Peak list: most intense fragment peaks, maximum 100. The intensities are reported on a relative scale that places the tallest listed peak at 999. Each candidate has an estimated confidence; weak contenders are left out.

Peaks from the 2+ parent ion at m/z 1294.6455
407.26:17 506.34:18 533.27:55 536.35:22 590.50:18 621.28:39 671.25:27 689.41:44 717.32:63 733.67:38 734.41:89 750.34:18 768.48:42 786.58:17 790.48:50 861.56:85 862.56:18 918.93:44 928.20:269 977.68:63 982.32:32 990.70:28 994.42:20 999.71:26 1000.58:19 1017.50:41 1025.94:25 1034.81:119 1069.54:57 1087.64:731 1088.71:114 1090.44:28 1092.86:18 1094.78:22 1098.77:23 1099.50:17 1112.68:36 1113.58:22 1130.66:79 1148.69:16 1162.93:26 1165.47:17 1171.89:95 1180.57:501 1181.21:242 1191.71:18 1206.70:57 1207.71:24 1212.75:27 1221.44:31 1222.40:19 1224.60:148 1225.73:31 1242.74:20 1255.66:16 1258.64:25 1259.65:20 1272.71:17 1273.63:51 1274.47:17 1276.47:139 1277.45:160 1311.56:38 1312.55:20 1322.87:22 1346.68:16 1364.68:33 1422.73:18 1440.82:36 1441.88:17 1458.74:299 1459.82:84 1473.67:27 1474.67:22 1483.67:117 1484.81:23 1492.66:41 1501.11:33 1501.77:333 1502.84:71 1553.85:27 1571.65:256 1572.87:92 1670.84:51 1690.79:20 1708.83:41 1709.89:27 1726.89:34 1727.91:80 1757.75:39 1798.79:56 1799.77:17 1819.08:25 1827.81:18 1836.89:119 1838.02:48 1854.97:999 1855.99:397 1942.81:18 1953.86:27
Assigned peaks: 533.27 = y5; 717.32 = b6-NH3; 734.41 = b6; 790.48 = y8; 861.56 = y9; 862.56 = y9 13C; 928.20 = y18++; 977.68 = y19++; 990.70 = y10; 1017.50 = b9; 1034.81 = y20++; 1069.54 = y11-H2O; 1087.64 = y11; 1088.71 = y11 13C; 1112.68 = b10-H2O; 1130.66 = b10; 1171.89 = y22-H2O++; 1180.57 = y22++; 1206.70 = y12-H2O; 1224.60 = y12; 1225.73 = y12 13C; 1346.68 = b12-H2O; 1364.68 = b12; 1440.82 = y14-H2O; 1441.88 = y14-H2O 13C; 1458.74 = y14; 1459.82 = y14 13C; 1483.67 = b13-H2O; 1501.77 = b13; 1502.84 = b13 13C; 1553.85 = y15-H2O; 1670.84 = y16; 1727.91 = b15; 1798.79 = b16; 1799.77 = b16 13C; 1854.97 = y18
Best hit: LDYENVPSVIFSHPEAGSIGISEK
Confidence in the match: high
Runners-up: n/a
Modified residues: none; Molecular formula: C116H178N28O39; Theoretical neutral mass: 2587.2806 Da; Error: -1.6 ppm; Share of listed intensity explained: 63%; Backbone bonds with an ion: 13 of 23; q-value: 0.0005; Protein's organism: Saccharomyces cerevisiae; Residues whose order the peaks leave open: L1-D2, Y3-E4, P7-S8, F11-S12, G17-I19, G20-K24

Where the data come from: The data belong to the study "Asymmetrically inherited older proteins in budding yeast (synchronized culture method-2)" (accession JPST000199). The analysed material came from Saccharomyces cerevisiae. Experimental condition: run type: fraction series; material: daughter cells; time: one synchronized cell cycle from virgin G1 cells; fraction: 4. Digested with trypsin. These spectra were measured on LTQ Orbitrap. MS2 resolution: low (0.5 m/z tolerance).